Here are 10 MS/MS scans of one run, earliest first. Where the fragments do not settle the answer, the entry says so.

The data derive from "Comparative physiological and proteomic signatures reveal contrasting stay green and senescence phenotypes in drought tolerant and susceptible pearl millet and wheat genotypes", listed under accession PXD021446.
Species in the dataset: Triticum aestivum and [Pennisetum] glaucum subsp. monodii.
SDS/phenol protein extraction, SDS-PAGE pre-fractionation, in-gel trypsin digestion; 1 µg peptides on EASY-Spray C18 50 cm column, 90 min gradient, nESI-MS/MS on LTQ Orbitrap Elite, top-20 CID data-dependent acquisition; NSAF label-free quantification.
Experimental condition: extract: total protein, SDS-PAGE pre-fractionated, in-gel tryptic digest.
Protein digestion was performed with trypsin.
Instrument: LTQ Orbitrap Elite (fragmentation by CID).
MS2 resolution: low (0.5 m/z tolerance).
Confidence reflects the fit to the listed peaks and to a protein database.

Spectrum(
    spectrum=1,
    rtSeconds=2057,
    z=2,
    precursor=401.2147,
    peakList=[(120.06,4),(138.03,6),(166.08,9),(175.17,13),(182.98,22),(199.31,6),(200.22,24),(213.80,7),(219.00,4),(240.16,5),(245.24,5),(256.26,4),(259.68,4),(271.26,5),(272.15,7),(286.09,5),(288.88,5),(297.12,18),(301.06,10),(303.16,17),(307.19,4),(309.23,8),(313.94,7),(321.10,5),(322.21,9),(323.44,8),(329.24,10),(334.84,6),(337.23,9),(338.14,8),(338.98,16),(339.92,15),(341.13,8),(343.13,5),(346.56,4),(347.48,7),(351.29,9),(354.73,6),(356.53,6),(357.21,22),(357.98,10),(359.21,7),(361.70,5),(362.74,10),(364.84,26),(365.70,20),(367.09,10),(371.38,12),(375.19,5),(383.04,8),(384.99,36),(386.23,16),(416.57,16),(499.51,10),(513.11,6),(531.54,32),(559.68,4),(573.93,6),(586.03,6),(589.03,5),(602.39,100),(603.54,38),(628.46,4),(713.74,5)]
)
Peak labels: {"602.39": "y5", "603.54": "y5 isotope", "531.54": "y4", "200.22": "b2", "182.98": "b2-NH3", "303.16": "y2", "416.57": "y3", "175.17": "y1", "499.51": "b5", "271.26": "b3"}
Interpretation: AQADLQR (0.90)
Modified residues: none
Error: +1.0 ppm
Matched intensity: 37%
Bonds covered: 5 of 6

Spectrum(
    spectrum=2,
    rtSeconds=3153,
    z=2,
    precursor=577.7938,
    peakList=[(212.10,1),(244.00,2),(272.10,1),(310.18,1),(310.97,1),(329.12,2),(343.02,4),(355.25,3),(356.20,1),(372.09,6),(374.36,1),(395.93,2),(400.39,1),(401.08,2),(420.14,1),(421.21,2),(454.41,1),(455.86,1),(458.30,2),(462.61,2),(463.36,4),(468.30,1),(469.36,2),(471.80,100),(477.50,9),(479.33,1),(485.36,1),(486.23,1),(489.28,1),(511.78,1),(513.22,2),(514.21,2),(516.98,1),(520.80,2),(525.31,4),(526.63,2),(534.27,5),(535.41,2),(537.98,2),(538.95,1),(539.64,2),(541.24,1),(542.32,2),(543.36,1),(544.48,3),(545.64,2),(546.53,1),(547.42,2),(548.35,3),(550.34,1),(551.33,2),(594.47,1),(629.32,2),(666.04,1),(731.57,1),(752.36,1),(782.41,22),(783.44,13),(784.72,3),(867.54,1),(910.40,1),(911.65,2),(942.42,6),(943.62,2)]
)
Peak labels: {"471.80": "y9++", "942.42": "y9", "343.02": "y3", "943.62": "y9 isotope"}
Interpretation: LVPNSADDAPR (0.75); alternatively other (0.25)

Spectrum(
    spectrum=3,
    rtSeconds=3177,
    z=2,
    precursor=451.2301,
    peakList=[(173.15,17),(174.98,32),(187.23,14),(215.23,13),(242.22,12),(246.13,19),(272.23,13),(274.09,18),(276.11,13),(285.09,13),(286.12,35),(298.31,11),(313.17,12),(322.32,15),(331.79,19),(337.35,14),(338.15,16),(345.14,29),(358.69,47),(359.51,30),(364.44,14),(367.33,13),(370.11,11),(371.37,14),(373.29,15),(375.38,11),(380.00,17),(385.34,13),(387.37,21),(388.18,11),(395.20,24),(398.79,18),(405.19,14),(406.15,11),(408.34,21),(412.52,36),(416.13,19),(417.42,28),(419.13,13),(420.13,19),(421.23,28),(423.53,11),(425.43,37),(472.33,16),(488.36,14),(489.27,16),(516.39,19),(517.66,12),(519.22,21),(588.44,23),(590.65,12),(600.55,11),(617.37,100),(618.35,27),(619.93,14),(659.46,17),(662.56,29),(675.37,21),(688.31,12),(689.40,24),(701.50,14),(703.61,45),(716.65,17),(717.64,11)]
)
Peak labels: no ion series assigned
Interpretation: unassigned

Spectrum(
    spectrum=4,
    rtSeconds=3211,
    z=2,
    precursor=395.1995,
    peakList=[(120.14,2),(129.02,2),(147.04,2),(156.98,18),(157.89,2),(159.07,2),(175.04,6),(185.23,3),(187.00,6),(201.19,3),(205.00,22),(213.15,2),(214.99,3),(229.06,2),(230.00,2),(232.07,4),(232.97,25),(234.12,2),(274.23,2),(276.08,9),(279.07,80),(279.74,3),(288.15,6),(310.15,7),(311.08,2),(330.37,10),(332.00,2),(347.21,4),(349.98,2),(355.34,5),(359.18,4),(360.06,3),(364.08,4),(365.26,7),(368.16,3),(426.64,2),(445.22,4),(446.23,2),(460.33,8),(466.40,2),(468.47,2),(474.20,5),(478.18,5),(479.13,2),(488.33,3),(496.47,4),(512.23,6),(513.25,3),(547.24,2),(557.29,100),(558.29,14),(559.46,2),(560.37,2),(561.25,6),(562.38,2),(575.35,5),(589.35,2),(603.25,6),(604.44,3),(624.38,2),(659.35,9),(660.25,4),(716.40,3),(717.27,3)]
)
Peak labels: {"557.29": "y5", "279.07": "y5++", "232.97": "b2", "205.00": "a2", "156.98": "y1-H2O", "330.37": "b3", "460.33": "y4", "175.04": "y1", "232.07": "y2", "347.21": "y3"}
Interpretation: TMPLDGR (0.80); alternatively other (0.20)

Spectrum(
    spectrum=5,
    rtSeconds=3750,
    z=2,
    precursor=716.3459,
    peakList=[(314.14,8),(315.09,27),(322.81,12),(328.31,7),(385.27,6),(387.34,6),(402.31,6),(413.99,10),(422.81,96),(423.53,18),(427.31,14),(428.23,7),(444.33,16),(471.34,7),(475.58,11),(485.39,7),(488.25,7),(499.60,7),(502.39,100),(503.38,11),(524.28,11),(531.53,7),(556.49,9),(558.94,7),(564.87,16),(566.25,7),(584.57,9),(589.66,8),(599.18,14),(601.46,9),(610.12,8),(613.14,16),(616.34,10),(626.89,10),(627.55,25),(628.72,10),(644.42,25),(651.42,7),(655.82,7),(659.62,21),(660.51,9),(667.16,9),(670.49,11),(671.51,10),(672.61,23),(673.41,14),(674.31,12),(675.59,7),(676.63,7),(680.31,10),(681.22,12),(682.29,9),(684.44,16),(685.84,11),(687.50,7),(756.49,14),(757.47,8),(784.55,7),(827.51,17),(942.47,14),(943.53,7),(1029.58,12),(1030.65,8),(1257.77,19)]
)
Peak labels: {"422.81": "y7++", "315.09": "b4", "644.42": "y5", "1257.77": "b13", "827.51": "y7-NH3", "444.33": "y3", "756.49": "y6-NH3", "427.31": "y3-NH3", "942.47": "y8-NH3", "1029.58": "y9-NH3", "616.34": "y12++", "757.47": "y6-NH3 isotope", "314.14": "y2-NH3", "1030.65": "y9-NH3 isotope", "471.34": "y8-H2O++", "943.53": "y8-NH3 isotope"}
Interpretation: [+42.0106]-ASGGASDAEAELRR (0.90)
Modified residues: acetylation on the N-terminus
Error: +1.6 ppm
Matched intensity: 34%
Bonds covered: 6 of 13

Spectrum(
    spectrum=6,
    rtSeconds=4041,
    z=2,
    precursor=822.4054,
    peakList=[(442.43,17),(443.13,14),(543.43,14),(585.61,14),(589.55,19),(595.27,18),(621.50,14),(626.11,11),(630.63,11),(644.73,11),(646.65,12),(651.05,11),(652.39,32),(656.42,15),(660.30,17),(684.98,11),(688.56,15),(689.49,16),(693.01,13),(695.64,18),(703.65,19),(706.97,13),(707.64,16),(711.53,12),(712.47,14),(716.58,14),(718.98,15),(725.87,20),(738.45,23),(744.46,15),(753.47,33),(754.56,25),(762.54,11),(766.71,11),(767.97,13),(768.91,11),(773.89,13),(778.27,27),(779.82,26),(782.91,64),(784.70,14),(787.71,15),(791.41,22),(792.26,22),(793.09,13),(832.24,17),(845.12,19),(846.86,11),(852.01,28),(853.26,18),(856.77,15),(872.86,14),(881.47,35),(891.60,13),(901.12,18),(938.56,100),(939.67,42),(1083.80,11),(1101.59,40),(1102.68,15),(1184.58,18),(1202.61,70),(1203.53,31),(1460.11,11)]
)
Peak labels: no ion series assigned
Interpretation: unidentified

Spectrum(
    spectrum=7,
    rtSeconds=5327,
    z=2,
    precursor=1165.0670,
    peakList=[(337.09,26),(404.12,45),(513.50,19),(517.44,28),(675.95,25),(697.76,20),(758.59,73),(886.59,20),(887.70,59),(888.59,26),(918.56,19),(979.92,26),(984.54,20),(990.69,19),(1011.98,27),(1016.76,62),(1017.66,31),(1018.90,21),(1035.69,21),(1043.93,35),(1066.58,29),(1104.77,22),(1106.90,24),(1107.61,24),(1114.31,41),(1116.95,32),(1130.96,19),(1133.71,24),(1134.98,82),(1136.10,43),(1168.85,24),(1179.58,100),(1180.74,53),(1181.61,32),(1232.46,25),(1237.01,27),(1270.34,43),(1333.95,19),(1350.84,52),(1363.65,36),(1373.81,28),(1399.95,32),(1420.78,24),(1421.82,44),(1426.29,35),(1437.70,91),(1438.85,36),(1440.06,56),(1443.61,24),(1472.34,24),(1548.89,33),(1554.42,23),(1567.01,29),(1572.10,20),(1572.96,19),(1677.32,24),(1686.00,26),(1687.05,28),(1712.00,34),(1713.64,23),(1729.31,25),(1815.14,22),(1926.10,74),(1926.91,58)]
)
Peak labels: no ion series assigned
Interpretation: unassigned

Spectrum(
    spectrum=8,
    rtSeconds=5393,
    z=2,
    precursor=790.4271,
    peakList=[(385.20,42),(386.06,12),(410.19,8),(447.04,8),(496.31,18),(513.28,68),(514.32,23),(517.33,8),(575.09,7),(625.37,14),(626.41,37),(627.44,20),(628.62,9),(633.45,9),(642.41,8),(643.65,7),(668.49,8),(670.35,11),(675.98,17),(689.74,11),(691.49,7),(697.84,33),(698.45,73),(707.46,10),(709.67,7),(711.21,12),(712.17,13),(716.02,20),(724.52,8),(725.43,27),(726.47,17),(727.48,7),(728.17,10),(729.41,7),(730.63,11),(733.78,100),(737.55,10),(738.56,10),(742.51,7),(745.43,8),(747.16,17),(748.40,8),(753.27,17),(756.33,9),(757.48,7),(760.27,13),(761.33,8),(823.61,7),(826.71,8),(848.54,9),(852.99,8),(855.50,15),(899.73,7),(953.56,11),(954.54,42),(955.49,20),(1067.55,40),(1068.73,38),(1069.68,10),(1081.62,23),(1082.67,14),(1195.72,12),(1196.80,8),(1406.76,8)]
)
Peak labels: no ion series assigned
Interpretation: unassigned

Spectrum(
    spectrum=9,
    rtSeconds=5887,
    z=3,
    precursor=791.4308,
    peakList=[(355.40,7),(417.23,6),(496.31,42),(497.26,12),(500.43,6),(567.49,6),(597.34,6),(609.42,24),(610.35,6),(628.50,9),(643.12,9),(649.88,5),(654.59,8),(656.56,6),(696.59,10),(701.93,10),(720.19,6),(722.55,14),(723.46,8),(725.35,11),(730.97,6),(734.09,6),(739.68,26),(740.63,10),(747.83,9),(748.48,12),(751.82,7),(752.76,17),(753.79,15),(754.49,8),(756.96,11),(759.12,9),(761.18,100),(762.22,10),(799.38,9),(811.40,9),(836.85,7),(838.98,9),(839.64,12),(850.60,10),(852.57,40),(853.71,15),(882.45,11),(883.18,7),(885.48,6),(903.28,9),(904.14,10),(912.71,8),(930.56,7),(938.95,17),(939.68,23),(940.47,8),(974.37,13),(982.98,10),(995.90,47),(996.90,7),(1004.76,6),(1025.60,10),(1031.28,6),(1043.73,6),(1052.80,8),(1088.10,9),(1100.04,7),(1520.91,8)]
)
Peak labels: no ion series assigned
Interpretation: unknown

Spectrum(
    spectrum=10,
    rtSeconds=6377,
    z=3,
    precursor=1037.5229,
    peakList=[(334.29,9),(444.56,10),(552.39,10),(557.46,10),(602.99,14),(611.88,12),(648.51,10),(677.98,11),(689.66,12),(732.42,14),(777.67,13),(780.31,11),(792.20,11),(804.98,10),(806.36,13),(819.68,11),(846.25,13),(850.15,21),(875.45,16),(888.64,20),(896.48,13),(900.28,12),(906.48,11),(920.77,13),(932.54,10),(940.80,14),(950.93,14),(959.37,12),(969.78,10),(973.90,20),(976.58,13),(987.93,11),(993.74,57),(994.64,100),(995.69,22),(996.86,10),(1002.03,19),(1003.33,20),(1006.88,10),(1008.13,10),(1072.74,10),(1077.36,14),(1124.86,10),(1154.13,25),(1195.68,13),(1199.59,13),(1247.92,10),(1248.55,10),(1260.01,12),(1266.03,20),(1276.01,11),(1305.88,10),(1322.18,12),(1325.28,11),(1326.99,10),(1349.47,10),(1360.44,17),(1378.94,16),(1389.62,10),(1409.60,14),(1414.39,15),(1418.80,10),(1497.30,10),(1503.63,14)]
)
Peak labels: no ion series assigned
Interpretation: unknown